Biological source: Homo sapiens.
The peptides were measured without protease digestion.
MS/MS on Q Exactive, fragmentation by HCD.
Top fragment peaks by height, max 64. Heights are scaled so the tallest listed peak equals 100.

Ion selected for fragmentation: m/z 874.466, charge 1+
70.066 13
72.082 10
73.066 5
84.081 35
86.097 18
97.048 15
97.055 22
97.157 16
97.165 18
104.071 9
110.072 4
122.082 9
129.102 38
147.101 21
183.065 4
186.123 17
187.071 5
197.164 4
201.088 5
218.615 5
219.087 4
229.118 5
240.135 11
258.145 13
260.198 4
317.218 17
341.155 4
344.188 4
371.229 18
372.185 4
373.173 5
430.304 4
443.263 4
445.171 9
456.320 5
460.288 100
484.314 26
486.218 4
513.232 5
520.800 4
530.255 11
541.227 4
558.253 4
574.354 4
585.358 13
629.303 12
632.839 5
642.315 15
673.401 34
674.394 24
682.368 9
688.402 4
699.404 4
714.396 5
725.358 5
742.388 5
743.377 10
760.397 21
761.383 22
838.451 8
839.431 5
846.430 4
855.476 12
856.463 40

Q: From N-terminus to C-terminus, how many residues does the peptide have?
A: Residue count: 9.

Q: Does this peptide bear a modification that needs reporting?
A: Modifications to report: none.

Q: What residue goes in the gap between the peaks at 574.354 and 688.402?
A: The match is asparagine (N): gap 114.048, residue mass 114.043.

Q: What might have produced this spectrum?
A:
1) GENSGIGKL | 99%

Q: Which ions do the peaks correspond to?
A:
84.081 immonium K-NH3
86.097 immonium L/I
187.071 b2
260.198 y2
317.218 y3
430.304 y4
445.171 b5
541.227 b6-NH3
558.253 b6
574.354 y6
688.402 y7
725.358 b8-H2O
743.377 b8
856.463 parent-H2O

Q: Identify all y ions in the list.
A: y2, y3, y4, y6 and y7.